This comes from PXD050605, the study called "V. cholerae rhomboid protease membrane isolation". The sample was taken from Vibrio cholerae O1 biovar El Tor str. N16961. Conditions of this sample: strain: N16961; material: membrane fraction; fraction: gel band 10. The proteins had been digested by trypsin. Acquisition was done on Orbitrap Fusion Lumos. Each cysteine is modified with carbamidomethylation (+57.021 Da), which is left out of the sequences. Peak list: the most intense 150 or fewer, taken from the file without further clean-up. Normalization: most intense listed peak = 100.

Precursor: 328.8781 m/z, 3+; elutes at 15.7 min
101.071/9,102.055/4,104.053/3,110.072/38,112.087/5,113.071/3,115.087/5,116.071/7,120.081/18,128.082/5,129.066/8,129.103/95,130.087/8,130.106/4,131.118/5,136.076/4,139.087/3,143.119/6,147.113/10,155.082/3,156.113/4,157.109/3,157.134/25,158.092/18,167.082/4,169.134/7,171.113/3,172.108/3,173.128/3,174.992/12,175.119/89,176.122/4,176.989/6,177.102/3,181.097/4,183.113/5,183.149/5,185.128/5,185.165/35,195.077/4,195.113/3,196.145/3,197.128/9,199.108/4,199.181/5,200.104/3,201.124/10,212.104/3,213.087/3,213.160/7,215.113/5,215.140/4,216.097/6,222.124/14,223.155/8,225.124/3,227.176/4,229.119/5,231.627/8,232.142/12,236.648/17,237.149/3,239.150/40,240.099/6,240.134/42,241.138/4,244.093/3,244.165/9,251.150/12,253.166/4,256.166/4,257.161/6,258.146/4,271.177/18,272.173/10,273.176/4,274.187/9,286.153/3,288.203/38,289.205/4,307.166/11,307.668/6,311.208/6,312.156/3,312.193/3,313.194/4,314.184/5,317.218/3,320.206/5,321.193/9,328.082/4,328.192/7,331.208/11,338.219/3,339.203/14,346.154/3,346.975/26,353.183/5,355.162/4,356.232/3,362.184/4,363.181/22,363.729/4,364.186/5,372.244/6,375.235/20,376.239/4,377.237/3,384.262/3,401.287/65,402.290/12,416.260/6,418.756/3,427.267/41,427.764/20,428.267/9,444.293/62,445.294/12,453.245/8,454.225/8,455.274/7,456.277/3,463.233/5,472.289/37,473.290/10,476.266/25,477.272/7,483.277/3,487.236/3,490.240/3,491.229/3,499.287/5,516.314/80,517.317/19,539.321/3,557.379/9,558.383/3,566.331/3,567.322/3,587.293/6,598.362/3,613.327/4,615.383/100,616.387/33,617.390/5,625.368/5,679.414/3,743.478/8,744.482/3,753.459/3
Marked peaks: y1 = 175.119; y2 = 288.203; y3 = 401.287; y4 = 516.314; y5 = 615.383; y6 = 743.478; y6++ = 372.244; y1-H2O = 157.109; y1-NH3 = 158.092; y2-NH3 = 271.177; y3-NH3 = 384.262; y4-NH3 = 499.287; y5-NH3 = 598.362; y6-NH3++ = 363.729; y7-H2O++ = 427.267; b2-NH3 = 225.124; b5-H2O = 566.331; b6-H2O = 679.414; int. QKV = 356.232; imm. Q = 101.071; imm. R-NH3 = 112.087; y1 iso1 = 176.122; y2 iso1 = 289.205; y3 iso1 = 402.290; y7-H2O++ iso1 = 427.764; y7-H2O++ iso2 = 428.267; y4 iso1 = 517.317; y5 iso1 = 616.387; y5 iso2 = 617.390; y6 iso1 = 744.482
Rank 1: IQKVDILR (confidence 99%)
Mods: none | Monoisotopic mass: 983.6128 Da | Share of listed intensity explained: 36% | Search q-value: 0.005 | Observed mass: 983.612 Da | Order taken from the database: I1-Q2